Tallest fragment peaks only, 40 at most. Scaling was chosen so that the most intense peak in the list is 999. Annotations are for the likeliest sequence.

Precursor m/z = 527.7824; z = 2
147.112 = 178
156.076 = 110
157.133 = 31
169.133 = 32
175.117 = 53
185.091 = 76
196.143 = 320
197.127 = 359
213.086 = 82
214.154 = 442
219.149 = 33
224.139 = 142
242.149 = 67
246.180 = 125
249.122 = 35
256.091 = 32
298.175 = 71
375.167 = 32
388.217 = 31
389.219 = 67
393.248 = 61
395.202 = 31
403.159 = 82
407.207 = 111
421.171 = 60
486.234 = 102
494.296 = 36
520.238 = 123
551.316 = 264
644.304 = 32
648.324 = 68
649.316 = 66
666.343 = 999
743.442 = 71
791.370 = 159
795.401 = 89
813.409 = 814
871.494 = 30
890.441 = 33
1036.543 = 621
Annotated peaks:
147.11	y1
551.32	y4
666.34	y5
813.41	y6
407.21	y6++
242.15	b2
389.22	b3
649.32	y5-NH3
795.40	y6-H2O
224.14	b2-H2O
486.23	b4-H2O
890.44	b7-H2O
214.15	a2
520.24	internal DQYI
Peptide call: IQFDQYIK (good)
Mods: none
Formula: C50H75N11O14
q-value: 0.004
Order taken from the database: I1-Q2, Q5-I7

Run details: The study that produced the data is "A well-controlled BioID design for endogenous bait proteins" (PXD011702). The sample analysed here came from Homo sapiens. Recorded for this sample: strain: HCT116; material: cells; treatment: doxorubicin and biotin; dose: doxorubicin 1 µM; biotin 50 µM; time: 24 h; medium: McCoy's 5A with dialyzed FBS; extract: streptavidin enrichment of biotinylated proteins. Proteins were subjected to digestion with trypsin. Measured on Q Exactive. The software merged each recognised isotope cluster into one peak at charge 1.